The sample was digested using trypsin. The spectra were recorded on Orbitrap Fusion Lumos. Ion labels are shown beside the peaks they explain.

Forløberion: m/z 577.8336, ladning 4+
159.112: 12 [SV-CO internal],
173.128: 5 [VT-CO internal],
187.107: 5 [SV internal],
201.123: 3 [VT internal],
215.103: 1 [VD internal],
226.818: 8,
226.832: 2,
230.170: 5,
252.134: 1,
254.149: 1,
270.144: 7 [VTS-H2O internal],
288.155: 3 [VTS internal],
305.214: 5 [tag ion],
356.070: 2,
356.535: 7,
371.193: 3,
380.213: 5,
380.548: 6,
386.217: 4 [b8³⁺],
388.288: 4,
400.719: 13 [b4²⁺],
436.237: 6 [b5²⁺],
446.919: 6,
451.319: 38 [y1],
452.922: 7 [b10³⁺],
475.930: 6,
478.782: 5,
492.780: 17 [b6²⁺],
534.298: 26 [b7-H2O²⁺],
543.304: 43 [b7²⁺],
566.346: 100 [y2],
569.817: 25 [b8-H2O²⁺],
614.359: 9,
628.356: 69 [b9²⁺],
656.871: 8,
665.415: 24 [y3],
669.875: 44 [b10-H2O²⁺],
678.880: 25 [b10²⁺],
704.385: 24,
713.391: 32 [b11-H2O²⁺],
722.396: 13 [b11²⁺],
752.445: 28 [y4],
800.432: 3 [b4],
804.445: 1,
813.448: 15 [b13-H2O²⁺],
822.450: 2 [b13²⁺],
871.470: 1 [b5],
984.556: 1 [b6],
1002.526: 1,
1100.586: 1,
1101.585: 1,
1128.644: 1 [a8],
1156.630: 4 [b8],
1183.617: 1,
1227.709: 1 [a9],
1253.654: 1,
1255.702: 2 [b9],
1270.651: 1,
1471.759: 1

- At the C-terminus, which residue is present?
  Lysine, K.

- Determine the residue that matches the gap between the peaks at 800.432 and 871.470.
  Spacing 71.038 -> alanine (A), residue mass 71.037.

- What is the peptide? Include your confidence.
  [TMTpro]-RSHDALTAVTSLSVDK[TMTpro] [near certain, 99%]

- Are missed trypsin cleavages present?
  n = 1; after R1.

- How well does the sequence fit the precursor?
  Referenced to the computed m/z of 577.8334, the error is +0.4 ppm.

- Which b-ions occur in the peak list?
  b4, b5, b6, b7, b8, b9, b10, b11 and b13.

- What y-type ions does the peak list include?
  y1, y2, y3 and y4.